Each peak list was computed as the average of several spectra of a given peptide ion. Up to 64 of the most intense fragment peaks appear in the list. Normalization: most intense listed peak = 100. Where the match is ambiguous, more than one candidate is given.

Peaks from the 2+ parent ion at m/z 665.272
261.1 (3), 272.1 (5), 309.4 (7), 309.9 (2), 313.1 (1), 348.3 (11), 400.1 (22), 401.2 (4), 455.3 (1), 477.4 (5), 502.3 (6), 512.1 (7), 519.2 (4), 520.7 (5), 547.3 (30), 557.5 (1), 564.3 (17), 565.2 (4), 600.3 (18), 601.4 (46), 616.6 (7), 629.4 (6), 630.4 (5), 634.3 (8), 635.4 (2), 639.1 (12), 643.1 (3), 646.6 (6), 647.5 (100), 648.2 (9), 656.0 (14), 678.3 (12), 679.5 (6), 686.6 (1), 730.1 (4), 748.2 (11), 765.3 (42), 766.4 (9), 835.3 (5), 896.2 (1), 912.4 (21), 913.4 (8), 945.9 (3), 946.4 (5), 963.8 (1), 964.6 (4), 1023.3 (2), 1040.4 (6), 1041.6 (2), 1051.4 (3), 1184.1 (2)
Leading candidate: EC[Carbamidomethyl]QFSNSESNK
Reliability: 99%
Lower-ranked matches: -
PTMs: carbamidomethylation on C2
Formula: C52H80N16O23S
Monoisotopic mass: 1328.5303 Da
Share of listed intensity explained: 47%
Bonds covered: 8 of 10
From protein: Vacuolar protein sorting/targeting protein 10 (vps10, O42930)
Protein positions: 560-570
Protein's organism: Schizosaccharomyces pombe
Order not shown by the fragments: E1-C2, N10-K11
Peak labels: 765.3 y_7, 547.3 b_4-H2O or y_5-NH3, 400.1 b_3-H2O, 912.4 y_8, 564.3 y_5, 656.0 p-H2O^2, 678.3 y_6, 348.3 y_3, 748.2 b_6-H2O, 766.4 y_7+i, 913.4 y_8+i, 634.3 b_5-H2O, 1040.4 y_9, 272.1 b_2-H2O, 477.4 y_4, 835.3 b_7-H2O, 520.7 y_9^2, 565.2 b_4, 1051.4 b_9-H2O, 261.1 y_2, 635.4 b_5-H2O+i, 1041.6 y_9+i

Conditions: The sample originates from Schizosaccharomyces pombe. How were the ions fragmented? By CID. Fragments were measured at unit resolution, so match them within 0.5 m/z.